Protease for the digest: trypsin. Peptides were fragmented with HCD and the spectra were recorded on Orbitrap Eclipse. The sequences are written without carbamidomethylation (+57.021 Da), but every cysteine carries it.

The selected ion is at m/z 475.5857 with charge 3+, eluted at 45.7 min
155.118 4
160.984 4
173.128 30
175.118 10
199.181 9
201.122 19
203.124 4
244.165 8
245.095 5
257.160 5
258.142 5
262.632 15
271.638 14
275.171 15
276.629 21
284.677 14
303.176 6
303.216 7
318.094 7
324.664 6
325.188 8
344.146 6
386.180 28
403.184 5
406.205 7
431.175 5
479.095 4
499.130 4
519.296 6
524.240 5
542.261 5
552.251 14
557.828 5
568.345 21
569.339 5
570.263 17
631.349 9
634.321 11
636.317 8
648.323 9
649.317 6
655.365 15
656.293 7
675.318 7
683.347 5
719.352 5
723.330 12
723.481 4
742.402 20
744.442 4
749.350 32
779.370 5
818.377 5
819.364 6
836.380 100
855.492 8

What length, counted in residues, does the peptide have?
Peptide length = 13 residues.

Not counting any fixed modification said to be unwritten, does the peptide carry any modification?
No modification to report.

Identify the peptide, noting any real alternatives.
#1 RDNPSLSSPLNPK (very high, 99%)

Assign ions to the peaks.
386.180 = b_3; 568.345 = y_5; 276.629 = b_5-18^2+; 742.402 = y_7; 570.263 = b_5; 655.365 = y_6; 284.677 = y_5^2+; 552.251 = b_5-18; 325.188 = internal-PLN; 244.165 = y_2; 855.492 = y_8; 683.347 = b_6
Apparently also in the isolation window: ISDDLMQK/2 at m/z 475.23, with 201.122 = b_2; 275.171 = y_2; 431.175 = b_4; 519.296 = y_4; 634.321 = y_5; 749.350 = y_6; 836.380 = y_7